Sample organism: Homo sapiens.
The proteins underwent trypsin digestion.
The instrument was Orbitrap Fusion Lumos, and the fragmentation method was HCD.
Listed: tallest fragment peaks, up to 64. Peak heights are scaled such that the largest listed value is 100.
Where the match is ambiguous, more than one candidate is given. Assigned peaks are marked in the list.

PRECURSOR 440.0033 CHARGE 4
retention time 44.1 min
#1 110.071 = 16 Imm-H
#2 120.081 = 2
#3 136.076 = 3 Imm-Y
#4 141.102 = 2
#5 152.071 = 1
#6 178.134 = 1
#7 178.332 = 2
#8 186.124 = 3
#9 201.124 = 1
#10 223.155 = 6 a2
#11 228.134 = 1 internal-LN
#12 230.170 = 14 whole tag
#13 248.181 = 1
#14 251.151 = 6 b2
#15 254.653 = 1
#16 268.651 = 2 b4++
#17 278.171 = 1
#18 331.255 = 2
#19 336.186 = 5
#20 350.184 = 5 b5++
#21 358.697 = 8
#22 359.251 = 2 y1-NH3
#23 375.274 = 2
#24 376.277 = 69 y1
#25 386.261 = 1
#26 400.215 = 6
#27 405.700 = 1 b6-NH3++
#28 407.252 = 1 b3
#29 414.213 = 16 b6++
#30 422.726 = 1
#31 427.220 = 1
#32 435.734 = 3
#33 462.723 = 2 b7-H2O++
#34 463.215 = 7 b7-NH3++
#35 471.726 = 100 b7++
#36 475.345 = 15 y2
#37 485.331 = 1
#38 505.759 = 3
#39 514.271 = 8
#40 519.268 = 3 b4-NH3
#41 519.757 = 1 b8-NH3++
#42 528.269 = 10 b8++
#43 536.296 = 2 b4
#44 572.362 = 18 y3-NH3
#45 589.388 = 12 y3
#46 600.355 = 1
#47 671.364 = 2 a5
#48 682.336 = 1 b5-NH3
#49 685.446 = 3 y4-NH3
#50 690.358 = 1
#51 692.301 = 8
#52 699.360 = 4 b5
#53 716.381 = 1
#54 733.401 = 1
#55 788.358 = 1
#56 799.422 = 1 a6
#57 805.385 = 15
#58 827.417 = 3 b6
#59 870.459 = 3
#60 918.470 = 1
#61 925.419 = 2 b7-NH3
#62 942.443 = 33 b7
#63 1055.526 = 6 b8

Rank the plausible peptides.
HLREYQDLLNVK[+229.1629] (confident)

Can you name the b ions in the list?
b2, b3, b4, b5, b6, b7 and b8.

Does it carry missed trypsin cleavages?
It contains 1, located after R3.

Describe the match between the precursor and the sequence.
The error is +0.4 ppm, given a calculated m/z of 440.0031.